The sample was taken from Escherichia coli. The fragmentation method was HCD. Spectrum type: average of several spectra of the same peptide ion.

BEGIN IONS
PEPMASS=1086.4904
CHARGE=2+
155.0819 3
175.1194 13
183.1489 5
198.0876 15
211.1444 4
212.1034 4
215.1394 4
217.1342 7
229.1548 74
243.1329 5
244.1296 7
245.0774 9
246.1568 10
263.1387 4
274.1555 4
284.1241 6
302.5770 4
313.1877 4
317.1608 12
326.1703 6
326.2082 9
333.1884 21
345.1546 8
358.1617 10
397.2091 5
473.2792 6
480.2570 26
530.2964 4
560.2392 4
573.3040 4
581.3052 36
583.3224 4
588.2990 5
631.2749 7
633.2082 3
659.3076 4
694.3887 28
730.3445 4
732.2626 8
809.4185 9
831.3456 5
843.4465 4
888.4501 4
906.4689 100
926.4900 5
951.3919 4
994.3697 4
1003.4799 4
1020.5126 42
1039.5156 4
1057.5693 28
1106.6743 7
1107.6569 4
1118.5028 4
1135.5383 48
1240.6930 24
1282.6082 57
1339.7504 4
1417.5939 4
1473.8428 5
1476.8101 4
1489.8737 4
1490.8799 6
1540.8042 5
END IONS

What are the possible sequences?
VC(cam)DELVACFDNPDLTFSAR
Est. probability: 99%

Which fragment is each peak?
906.4689 = y8; 1282.6082 = y11; 1135.5383 = y10; 1020.5126 = y9; 581.3052 = y5; 694.3887 = y6; 480.2570 = y4; 333.1884 = y3; 175.1194 = y1; 358.1617 = int(DEL); 246.1568 = y2; 245.0774 = int(DE); 809.4185 = y7; 326.1703 = int(PDL); 243.1329 = int(EL); 212.1034 = int(NP); 215.1394 = int(LT); 1003.4799 = y9-NH3; 1118.5028 = y10-NH3

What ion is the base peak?
The peak at m/z 906.4689 is assigned to y8, which represents the last 8 residues (PDLTFSAR), charge 1+.

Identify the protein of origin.
Glutamate--cysteine ligase (gshA, P0A6W9), residues 432 to 450.

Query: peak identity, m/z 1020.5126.
The identity of the m/z 1020.5126 peak is y9: the last 9 residues (NPDLTFSAR), charge 1+.

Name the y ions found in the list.
y1, y2, y3, y4, y5, y6, y7, y8, y9, y10 and y11.